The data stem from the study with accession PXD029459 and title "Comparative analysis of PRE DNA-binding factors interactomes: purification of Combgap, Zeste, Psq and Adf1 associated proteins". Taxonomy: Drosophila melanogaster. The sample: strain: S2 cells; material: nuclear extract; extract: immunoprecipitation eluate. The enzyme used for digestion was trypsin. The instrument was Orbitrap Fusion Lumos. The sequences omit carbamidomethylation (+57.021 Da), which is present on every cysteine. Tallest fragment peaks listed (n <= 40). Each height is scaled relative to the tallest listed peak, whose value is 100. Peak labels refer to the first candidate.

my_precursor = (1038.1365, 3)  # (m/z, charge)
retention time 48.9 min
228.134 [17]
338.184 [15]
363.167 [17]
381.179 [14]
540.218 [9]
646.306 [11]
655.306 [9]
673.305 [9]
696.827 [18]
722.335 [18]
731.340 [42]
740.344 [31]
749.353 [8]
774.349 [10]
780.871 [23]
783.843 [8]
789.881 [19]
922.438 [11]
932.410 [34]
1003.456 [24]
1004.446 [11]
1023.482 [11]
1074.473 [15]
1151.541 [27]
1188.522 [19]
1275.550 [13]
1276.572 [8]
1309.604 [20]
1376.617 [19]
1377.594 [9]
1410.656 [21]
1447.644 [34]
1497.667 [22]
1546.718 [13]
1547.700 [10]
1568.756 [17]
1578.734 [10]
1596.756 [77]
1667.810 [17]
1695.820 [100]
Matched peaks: {"y14": 1447.644, "y8": 932.410, "y9": 1003.456, "y13": 1376.617, "y11": 1188.522, "y10": 1074.473, "y2": 338.184, "y15": 1546.718, "y12": 1275.550, "y6": 774.349, "y5": 673.305, "b5": 540.218}
Ranking:
1. M[Oxidation]ASSFPNPATTM[Oxidation]AQVVATSNAAGTTGYDYR, fairly high
Mods: oxidation on M1 and oxidation on M12; Molecular formula: C131H202N36O48S2; Theoretical neutral mass: 3111.3914 Da; Precursor error: -1.2 ppm; Backbone bonds with an ion: 12 of 29; Precursor neutral mass: 3111.388 Da